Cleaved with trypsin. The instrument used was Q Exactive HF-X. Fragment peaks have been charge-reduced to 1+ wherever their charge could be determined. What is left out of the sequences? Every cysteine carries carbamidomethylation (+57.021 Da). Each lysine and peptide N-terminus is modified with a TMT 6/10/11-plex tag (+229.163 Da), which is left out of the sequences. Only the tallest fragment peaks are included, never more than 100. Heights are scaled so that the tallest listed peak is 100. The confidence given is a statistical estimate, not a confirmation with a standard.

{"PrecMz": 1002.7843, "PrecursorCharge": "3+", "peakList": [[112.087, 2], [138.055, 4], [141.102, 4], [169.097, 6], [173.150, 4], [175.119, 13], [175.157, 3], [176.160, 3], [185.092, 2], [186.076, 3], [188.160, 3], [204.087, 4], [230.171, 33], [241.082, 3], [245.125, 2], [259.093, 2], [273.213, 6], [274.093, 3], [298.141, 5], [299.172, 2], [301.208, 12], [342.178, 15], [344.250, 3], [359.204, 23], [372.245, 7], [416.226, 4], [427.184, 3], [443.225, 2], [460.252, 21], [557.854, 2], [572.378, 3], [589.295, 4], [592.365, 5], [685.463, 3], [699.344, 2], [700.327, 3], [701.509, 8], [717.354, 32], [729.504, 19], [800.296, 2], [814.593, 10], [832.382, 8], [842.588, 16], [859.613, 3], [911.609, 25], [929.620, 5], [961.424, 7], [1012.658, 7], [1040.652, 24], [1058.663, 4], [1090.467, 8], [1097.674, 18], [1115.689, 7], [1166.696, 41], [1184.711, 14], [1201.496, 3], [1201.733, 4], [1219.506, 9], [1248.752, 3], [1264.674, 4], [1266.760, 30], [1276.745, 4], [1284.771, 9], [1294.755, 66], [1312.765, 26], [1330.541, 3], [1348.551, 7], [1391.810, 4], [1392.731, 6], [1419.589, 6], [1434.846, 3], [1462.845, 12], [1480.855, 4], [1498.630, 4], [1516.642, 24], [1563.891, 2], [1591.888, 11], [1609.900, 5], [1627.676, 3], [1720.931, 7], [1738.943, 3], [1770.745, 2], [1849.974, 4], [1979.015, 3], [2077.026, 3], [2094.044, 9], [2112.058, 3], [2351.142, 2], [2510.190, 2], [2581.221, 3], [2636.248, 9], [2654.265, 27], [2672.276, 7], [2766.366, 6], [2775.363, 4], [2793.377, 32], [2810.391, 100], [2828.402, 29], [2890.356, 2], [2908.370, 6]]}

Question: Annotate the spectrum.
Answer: y1 +R (175.119) | y3 +PS (359.204) | y4 +T (460.252) | y5 +E (589.295) | y6 +Q (717.354) | y7 +D (832.382) | y8 +E (961.424) | y9 +E (1090.467) | y10 +E (1219.506) | y11 +E (1348.551) | y12 +A (1419.589) | y13 +P (1516.642) | b1 +A (301.208) | b2 +A (372.245) | b3 +K (729.504) | b4 +L (842.588) | y2-NH3 (245.125) | y3-NH3 (342.178) | y4-NH3 (443.225) | y6-H2O (699.344) | y6-NH3 (700.327) | y10-H2O (1201.496) | y11-H2O (1330.541) | y13-H2O (1498.630) | y14-NH3 (1627.676) | y16-H3PO4 (1770.745) | b5-H3PO4 (911.609) | b6-H3PO4 (1040.652) | b7-H3PO4 (1097.674) | b8-H3PO4 (1264.674) | b9-H3PO4 (1392.731) | a1 (273.213) | a2 (344.250) | a3 (701.509) | a4 (814.593) | internal-PAE (298.141) | internal-PAEE (427.184) | immonium R-NH3 (112.087) | cleaved tag (230.171)

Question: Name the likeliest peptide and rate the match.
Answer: {"AAKLS(+79.97)EGS(+79.97)QPAEEEEDQETPSR": "99%"}

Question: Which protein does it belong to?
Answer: Apoptotic chromatin condensation inducer in the nucleus (ACIN1, Q9UKV3), residues 236 to 257.

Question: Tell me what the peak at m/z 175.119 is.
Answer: Ion: y1. m/z: 175.119. Corresponds to the last residue (R), charge 1+.

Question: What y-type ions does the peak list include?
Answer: y1, y3, y4, y5, y6, y7, y8, y9, y10, y11, y12 and y13.